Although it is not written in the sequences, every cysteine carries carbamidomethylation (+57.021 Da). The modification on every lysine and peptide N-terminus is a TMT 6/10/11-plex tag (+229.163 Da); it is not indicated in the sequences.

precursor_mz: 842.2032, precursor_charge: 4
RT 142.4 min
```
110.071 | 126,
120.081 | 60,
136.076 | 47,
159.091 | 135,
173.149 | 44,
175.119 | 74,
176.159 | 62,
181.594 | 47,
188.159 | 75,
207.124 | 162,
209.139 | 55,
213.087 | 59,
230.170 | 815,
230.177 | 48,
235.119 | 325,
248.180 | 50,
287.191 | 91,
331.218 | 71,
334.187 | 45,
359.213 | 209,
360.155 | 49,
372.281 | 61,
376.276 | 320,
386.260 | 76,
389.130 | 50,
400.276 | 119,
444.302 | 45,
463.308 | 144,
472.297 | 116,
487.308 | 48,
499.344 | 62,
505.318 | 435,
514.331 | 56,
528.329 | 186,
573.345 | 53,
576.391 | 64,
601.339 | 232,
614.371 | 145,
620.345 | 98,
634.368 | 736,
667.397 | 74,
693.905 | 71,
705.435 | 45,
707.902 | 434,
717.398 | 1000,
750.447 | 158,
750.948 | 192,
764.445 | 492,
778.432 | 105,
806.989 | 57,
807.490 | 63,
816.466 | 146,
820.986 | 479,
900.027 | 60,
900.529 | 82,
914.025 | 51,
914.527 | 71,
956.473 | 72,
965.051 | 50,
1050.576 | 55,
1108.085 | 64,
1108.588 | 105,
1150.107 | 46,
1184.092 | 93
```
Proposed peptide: EIEPKPDFILWTGDDTPHVPDEK
Conf.: 99%
Close rivals: none
Formula: C146[13C]12H240N31[15N]3O46; Share of listed intensity explained: 76%; Bond coverage: 16 of 22
Peak labels: 376.276 (y1 +K) | 505.318 (y2 +E) | 620.345 (y3 +D) | 717.398 (y4 +P) | 816.466 (y5 +V) | 1050.576 (y7 +PH) | 359.213 (b1 +E) | 472.297 (b2 +I) | 601.339 (b3 +E) | 528.329 (b5++ +PK) | 634.368 (b7++ +PD) | 707.902 (b8++ +F) | 764.445 (b9++ +I) | 820.986 (b10++ +L) | 914.025 (b11++ +W) | 1108.085 (b15++) | 487.308 (y2-H2O) | 1150.107 (b16-NH3++) | 331.218 (a1) | 444.302 (a2) | 573.345 (a3) | 207.124 (int. PH-CO) | 213.087 (int. PD) | 235.119 (int. PH) | 334.187 (int. PHV) | 360.155 (int. PDF) | 389.130 (int. TGDD) | 667.397 (int. PKPD) | 110.071 (imm(H)) | 120.081 (imm(F)) | 159.091 (imm(W)) | 230.170 (intact tag) | 914.527 (b11++ iso1) | 1108.588 (b15++ iso1)

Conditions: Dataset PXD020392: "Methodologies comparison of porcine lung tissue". Organism of origin: Sus scrofa domesticus. Lung proteins extracted by boiling in SDS/NP-40 lysis buffer, BCA and in-gel quantitation, TMT 11-plex labelling, peptide fractionation, Orbitrap LC-MS with MS2, SPS-MS3 or RTS-MS3 acquisition. For digestion, trypsin was used. MS2 spectra: HCD, acquired on Orbitrap Fusion Lumos.